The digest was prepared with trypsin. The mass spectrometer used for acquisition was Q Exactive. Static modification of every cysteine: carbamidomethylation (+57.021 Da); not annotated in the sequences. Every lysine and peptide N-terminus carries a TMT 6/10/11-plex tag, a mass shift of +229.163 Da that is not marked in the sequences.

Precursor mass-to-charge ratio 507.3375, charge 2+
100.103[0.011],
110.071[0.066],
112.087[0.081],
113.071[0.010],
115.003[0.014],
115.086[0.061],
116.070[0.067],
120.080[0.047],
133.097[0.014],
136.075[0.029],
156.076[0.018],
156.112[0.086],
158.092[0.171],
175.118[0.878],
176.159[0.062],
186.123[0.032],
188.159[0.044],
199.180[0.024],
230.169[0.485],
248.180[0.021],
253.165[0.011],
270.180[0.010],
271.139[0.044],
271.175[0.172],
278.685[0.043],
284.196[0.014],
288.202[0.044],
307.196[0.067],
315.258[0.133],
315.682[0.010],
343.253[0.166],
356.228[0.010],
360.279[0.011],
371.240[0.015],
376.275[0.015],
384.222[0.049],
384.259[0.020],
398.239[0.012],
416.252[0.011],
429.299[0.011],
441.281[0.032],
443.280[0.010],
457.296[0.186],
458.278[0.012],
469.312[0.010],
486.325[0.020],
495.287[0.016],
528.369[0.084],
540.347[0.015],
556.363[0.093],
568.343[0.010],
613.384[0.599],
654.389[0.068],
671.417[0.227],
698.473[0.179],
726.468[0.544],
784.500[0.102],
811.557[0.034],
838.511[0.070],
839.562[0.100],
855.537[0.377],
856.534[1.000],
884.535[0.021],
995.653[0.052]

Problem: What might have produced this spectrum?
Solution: INVGLLR - confident

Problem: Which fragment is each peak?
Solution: y1 175.118, y2 288.202, y6 671.417, b1 343.253, b2 457.296, b3 556.363, b4 613.384, b5 726.468, y1-NH3 158.092, y2-NH3 271.175, y3-NH3 384.259, y4-NH3 441.281, y5-NH3 540.347, y6-NH3 654.389, a1 315.258, a2 429.299, a3 528.369, a5 698.473, internal-VGL 270.180, internal-NVG 271.139, internal-GLL 284.196, internal-NVGL 384.222, imm(R-NH3) 112.087, cleaved tag 230.169

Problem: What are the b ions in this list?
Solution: b1, b2, b3, b4 and b5.

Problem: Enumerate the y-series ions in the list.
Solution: y1, y2 and y6.